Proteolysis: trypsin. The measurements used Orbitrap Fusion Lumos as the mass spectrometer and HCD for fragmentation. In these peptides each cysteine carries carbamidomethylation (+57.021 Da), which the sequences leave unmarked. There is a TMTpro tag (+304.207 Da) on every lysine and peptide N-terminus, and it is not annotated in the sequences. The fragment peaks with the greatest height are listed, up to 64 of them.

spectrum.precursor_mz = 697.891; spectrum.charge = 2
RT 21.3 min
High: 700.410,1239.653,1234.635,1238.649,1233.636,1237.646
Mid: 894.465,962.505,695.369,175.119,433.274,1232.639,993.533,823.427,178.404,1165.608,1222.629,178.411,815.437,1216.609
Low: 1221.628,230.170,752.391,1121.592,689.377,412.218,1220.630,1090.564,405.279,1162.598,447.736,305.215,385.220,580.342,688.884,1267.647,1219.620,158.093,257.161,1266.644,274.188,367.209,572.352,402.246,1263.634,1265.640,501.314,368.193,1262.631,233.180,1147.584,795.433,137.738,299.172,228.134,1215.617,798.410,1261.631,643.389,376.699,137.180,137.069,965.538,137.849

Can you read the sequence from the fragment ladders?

The precursor, m/z 697.891 with charge state 2+, has neutral mass 1393.767 Da.

y ions, from the C-terminus, starting at water plus a proton (19.018):
y1 175.119: +156.101 = R
y2 274.188: +99.069 = V
y3 402.246: +128.058 = Q
y4 501.314: +99.068 = V
y5 572.352: +71.038 = A
y6 643.389: +71.037 = A
y7 700.410: +57.021 = G
y8 815.437: +115.027 = D
y9 962.505: +147.068 = F
From the final y ion to the full peptide (MH+): 432.27 = Q with the terminal +304.21

The b-ion series, read from the N-terminus, with a start of 1.007 (one proton):
b1 433.274: +432.267 = Q with the terminal +304.21
b2 580.342: +147.068 = F
b3 695.369: +115.027 = D
b4 752.391: +57.022 = G
b5 823.427: +71.036 = A
b6 894.465: +71.038 = A
b7 993.533: +99.068 = V
b8 1121.592: +128.059 = Q
From the last b ion to the whole peptide (MH+ - H2O): 255.17 = a gap that may be R + V (this step gives no order)

Match: QFDGAAVQVR, calculated mass 1393.764 Da.

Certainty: secure
Annotated peaks:
m/z 158.093: y1-NH3
m/z 175.119: y1
m/z 257.161: y2-NH3
m/z 274.188: y2
m/z 299.172: internal-AVQ
m/z 305.215: intact tag
m/z 385.220: y3-NH3
m/z 402.246: y3
m/z 405.279: a1
m/z 433.274: b1
m/z 501.314: y4
m/z 572.352: y5
m/z 580.342: b2
m/z 643.389: y6
m/z 688.884: p-H2O++
m/z 689.377: p-NH3++
m/z 695.369: b3
m/z 700.410: y7
m/z 752.391: b4
m/z 795.433: a5
m/z 798.410: y8-NH3
m/z 815.437: y8
m/z 823.427: b5
m/z 894.465: b6
m/z 962.505: y9
m/z 965.538: a7
m/z 993.533: b7
m/z 1121.592: b8